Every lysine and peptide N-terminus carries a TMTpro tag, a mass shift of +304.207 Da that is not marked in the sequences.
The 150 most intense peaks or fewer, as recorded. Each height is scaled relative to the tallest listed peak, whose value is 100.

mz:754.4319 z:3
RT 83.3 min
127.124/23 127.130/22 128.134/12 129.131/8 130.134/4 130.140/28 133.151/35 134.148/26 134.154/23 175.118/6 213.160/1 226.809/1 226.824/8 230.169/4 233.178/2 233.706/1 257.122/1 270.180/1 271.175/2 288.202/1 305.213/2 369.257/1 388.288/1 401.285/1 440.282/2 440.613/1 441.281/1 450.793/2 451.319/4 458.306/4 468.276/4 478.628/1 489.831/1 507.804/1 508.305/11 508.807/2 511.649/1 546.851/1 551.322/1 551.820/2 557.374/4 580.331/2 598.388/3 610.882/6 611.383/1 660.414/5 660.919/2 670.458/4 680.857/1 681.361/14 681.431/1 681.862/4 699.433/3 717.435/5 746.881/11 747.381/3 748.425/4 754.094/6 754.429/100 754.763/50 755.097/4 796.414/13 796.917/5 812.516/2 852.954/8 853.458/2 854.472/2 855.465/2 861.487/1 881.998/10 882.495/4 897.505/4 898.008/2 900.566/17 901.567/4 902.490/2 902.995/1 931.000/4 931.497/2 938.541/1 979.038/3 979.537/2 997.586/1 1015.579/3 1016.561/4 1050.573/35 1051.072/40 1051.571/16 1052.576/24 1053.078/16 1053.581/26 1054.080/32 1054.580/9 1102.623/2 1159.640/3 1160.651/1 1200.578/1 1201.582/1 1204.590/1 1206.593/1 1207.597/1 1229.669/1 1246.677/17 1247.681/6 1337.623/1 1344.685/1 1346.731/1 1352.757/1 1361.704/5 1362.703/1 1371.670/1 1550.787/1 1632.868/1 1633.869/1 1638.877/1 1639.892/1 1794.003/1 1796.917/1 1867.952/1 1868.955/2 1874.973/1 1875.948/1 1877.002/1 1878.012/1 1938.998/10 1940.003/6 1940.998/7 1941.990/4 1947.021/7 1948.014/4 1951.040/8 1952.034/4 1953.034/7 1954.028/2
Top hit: YKDSGSDMVLVGLLR [very strong, 99%]
Modified residues: only the fixed ones
Monoisotopic mass: 2260.2746 Da
Explained intensity: 56%
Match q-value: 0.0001
Order not fixed by the main ion series: none
Peak annotations: 175.118 -> y1+, 288.202 -> y2+, 401.285 -> y3+, 458.306 -> y4+, 557.374 -> y5+, 670.458 -> y6+, 1794.003 -> y14+, 897.505 -> y14++, 468.276 -> b1+, 450.793 -> b2++, 508.305 -> b3++, 1102.623 -> b4+, 551.820 -> b4++, 580.331 -> b5++, 1246.677 -> b6+, 1361.704 -> b7+, 681.361 -> b7++, 746.881 -> b8++, 796.414 -> b9++, 852.954 -> b10++, 902.490 -> b11++, 931.000 -> b12++, 271.175 -> y2-NH3+, 997.586 -> b3-H2O+, 1229.669 -> b6-NH3+, 1344.685 -> b7-NH3+, 979.038 -> b13-NH3++, 440.282 -> a1+, 748.425 -> parent-H2O+++, 754.429 -> parent+++, 213.160 -> int(VL), 270.180 -> int(LVG), 305.213 -> cleaved tag, 127.124 -> tag reporter, 127.130 -> tag reporter, 128.134 -> tag reporter, 129.131 -> tag reporter, 130.134 -> tag reporter, 130.140 -> tag reporter, 133.151 -> tag reporter, 134.148 -> tag reporter, 134.154 -> tag reporter, 508.807 -> b3++ M+1, 681.862 -> b7++ M+1, 747.381 -> b8++ M+1, 754.763 -> parent+++ M+1, 755.097 -> parent+++ M+2, 796.917 -> b9++ M+1, 853.458 -> b10++ M+1, 898.008 -> y14++ M+1, 902.995 -> b11++ M+1, 931.497 -> b12++ M+1, 979.537 -> b13-NH3++ M+1, 1247.681 -> b6+ M+1, 1362.703 -> b7+ M+1

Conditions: Protease for the digest: trypsin. These spectra were measured on Orbitrap Fusion Lumos.